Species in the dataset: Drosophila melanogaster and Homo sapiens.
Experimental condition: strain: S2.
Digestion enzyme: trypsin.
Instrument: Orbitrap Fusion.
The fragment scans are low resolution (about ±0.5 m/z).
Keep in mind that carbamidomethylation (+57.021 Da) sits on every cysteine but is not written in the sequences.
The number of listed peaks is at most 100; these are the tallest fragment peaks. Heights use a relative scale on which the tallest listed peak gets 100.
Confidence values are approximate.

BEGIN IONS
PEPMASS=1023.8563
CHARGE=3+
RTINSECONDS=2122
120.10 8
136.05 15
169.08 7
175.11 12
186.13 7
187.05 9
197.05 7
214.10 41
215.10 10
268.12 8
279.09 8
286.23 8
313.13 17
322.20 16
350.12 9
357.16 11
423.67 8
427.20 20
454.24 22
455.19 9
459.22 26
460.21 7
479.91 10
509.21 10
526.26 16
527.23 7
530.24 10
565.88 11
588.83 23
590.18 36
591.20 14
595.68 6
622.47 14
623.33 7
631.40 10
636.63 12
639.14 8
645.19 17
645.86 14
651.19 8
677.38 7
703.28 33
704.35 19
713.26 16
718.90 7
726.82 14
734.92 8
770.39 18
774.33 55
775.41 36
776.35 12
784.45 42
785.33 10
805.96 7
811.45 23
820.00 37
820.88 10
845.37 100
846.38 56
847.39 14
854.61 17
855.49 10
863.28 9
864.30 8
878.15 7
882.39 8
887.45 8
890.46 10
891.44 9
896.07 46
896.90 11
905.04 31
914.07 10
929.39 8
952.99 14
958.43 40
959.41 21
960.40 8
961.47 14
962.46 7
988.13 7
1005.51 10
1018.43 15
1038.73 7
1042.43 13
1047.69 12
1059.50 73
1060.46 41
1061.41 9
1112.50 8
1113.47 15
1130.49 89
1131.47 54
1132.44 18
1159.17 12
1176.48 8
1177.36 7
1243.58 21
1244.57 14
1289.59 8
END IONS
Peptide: VNVNVLNHDGNLYDASTIATLAALMHFR, 0.99
Modified residues: none
Molecular formula: C135H213N39O41S
Theoretical neutral mass: 3068.5502 Da
Mass error: -1.0 ppm
Matched intensity: 70%
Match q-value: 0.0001
Residues the ladder does not order: V1-N2, L6-N7, G10-N11
Peak annotations: 175.11 is y1, 322.20 is y2, 459.22 is y3, 590.18 is y4, 703.28 is y5, 774.33 is y6, 845.37 is y7, 423.67 is y7++, 958.43 is y8, 479.91 is y8++, 1059.50 is y9, 530.24 is y9++, 1130.49 is y10, 565.88 is y10++, 1243.58 is y11, 622.47 is y11++, 1159.17 is y21++, 214.10 is b2, 313.13 is b3, 427.20 is b4, 526.26 is b5, 890.46 is b8, 1005.51 is b9, 1176.48 is b11, 588.83 is b11++, 1289.59 is b12, 645.19 is b12++, 726.82 is b13++, 784.45 is b14++, 820.00 is b15++, 863.28 is b16++, 1042.43 is y9-NH3, 1112.50 is y10-H2O, 197.05 is b2-NH3, 509.21 is b5-NH3, 905.04 is b17-H2O++, 961.47 is b18-H2O++, 186.13 is a2, 1113.47 is y10-NH3 or b21++, 120.10 is imm F, 136.05 is imm Y, 460.21 is y3 M+1, 527.23 is b5 M+1, 591.20 is y4 M+1, 704.35 is y5 M+1, 775.41 is y6 M+1, 846.38 is y7 M+1, 959.41 is y8 M+1, 1060.46 is y9 M+1, 1131.47 is y10 M+1, 1177.36 is b11 M+1, 1244.57 is y11 M+1